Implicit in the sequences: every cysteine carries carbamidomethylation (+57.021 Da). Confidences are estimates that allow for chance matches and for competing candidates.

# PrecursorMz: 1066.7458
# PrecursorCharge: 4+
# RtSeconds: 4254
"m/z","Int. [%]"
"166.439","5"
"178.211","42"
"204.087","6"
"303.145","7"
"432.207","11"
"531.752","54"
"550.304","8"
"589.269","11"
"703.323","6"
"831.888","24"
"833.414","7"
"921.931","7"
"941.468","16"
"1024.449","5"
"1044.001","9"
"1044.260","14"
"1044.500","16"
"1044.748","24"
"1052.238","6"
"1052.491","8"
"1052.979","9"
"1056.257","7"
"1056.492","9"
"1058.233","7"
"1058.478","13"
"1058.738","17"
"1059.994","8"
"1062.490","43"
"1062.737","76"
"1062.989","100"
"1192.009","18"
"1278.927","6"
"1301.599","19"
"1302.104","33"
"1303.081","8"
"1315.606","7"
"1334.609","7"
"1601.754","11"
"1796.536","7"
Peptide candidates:
* YRYAYLLRPSQFHGEPCNFSDKEVEDCVTNRPCR, tentative
Interpreted peaks: b2-NH3 at 303.145, y3 at 432.207, y8 2+ at 531.752, b8 2+ at 550.304, y9 2+ at 589.269, y11 2+ at 703.323, y13 2+ at 831.888, b15 2+ at 941.468, y8-H2O at 1044.500, y8 at 1062.490, y19 2+ at 1192.009, b21 2+ at 1301.599, b21 2+ iso1 at 1302.104, y32 3+ at 1315.606, b26 2+ at 1601.754

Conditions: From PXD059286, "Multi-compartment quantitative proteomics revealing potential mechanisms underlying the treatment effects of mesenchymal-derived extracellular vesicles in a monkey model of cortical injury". The sample was obtained from Macaca mulatta. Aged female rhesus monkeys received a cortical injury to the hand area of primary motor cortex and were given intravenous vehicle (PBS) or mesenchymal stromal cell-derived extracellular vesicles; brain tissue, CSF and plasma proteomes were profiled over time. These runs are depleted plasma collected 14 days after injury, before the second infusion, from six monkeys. Sample conditions: material: depleted plasma; health: cortical injury of primary motor cortex; time: 14 days after injury (before second infusion). Proteolysis was carried out with trypsin. Fragmentation: HCD; instrument: Orbitrap Fusion Lumos.